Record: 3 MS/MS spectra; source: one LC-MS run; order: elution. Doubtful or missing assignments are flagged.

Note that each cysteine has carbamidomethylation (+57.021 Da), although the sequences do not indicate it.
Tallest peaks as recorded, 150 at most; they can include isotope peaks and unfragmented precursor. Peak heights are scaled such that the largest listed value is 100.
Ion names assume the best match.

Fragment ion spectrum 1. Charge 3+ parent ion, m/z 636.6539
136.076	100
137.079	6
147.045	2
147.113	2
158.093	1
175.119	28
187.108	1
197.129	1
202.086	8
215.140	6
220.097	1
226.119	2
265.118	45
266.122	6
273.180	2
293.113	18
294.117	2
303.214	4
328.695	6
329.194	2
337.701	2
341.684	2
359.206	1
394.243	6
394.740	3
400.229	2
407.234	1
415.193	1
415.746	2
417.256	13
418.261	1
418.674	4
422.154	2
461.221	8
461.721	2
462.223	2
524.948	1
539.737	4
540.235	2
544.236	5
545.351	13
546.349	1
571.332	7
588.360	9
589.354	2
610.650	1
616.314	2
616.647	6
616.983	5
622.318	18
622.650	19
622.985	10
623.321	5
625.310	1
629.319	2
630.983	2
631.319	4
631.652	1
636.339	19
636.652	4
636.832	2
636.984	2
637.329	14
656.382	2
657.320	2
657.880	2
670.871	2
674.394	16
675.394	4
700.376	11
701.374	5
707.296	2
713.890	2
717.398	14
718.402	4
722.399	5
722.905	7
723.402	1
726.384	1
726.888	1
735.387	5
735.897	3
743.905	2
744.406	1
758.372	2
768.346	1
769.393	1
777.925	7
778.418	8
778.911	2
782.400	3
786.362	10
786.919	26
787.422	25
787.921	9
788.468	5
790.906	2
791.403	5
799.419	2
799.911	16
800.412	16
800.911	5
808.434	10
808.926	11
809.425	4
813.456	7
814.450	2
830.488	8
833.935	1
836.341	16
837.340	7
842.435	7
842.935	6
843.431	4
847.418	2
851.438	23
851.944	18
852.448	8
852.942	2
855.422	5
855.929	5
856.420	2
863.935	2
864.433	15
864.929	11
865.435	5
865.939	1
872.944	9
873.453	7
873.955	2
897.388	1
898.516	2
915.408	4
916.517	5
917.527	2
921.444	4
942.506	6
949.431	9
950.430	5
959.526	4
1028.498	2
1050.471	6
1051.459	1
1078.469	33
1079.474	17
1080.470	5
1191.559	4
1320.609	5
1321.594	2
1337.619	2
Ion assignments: no assignments
Potential peptides: no confident match

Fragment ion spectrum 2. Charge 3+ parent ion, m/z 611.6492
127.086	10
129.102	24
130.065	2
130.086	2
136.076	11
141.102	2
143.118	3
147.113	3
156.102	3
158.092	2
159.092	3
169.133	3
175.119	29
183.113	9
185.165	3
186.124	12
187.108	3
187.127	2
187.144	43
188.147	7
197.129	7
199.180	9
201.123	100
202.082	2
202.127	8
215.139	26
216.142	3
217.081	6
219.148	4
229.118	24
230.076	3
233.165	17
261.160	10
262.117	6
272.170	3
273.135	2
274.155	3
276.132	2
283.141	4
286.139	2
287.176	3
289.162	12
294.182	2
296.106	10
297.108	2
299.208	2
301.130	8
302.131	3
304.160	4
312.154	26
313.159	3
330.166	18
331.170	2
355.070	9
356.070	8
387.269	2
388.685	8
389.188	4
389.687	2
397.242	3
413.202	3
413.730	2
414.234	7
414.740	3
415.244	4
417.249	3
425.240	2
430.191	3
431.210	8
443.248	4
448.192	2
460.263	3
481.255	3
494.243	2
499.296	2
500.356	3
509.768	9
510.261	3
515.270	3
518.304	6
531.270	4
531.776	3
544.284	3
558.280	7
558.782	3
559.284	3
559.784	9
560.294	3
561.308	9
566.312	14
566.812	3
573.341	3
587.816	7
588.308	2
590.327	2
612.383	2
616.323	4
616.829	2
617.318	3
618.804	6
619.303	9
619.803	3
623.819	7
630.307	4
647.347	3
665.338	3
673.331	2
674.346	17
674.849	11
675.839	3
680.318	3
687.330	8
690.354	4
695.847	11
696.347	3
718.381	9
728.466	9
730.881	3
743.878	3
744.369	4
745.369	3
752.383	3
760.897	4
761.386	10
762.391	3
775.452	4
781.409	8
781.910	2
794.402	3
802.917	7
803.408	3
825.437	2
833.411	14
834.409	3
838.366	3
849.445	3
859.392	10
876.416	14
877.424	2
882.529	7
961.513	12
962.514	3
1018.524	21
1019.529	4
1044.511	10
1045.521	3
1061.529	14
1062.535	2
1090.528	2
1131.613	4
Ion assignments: no assignments
Potential peptides: none found

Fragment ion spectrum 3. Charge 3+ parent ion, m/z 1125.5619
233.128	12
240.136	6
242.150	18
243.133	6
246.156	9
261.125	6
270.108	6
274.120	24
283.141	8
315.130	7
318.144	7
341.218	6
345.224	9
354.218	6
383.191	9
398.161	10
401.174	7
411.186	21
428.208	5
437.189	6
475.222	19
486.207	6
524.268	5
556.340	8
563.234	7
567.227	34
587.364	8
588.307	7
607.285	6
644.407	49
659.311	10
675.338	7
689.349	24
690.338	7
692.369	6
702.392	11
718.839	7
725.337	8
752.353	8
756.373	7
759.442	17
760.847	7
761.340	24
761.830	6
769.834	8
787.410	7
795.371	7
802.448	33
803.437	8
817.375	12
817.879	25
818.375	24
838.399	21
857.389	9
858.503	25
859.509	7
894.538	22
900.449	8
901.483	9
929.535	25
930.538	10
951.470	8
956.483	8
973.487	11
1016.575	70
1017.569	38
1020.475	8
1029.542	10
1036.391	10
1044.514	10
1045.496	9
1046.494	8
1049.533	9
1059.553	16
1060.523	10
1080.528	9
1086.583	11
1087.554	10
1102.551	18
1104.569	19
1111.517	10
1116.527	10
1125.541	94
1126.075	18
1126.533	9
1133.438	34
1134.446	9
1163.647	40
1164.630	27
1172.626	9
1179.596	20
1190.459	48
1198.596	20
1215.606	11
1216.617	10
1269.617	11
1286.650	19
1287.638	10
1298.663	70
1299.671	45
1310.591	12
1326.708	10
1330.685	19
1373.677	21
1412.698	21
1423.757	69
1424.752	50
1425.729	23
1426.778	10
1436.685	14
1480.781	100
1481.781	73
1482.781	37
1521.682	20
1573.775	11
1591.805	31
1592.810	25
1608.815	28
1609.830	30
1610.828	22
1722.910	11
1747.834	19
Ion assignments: 246.156 y2, 644.407 y6, 759.442 y7, 858.503 y8, 929.535 y9, 1016.575 y10, 1163.647 y11, 1326.708 y12, 1423.757 y13, 1480.781 y14, 1608.815 y15, 315.130 b3, 428.208 b4, 1310.591 b11, 1591.805 y15-NH3, 411.186 b4-NH3, 524.268 b5-NH3, 761.340 b13-H2O++, 761.830 b13-NH3++, 817.879 b14-H2O++, 1747.834 b15-H2O, 283.141 int QGP, 318.144 int GPY, 818.375 b14-H2O++ iso1, 859.509 y8 iso1, 930.538 y9 iso1, 1424.752 y13 iso1, 1481.781 y14 iso1, 1482.781 y14 iso2, 1592.810 y15-NH3 iso1, 1609.830 y15 iso1, 1610.828 y15 iso2
Potential peptides: {"QEGLLCAQHCLNN[Deamidated]LLQGPYFSAVDLATIAR at M+1": "35%", "QEGLLCAQHCLN[Deamidated]NLLQGPYFSAVDLATIAR at M+1": "30%", "QEGLLCAQHCLNNLLQGPYFSAVDLATIAR at M+2": "10%", "QEGLLCAQHCLNNLLQ[Deamidated]GPYFSAVDLATIAR at M+1": "5%"}
Either deamidation, or the instrument picked a heavier isotope.

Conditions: Taxonomy: Dreissena polymorpha. The digesting enzyme was trypsin. Spectra were acquired on Q Exactive.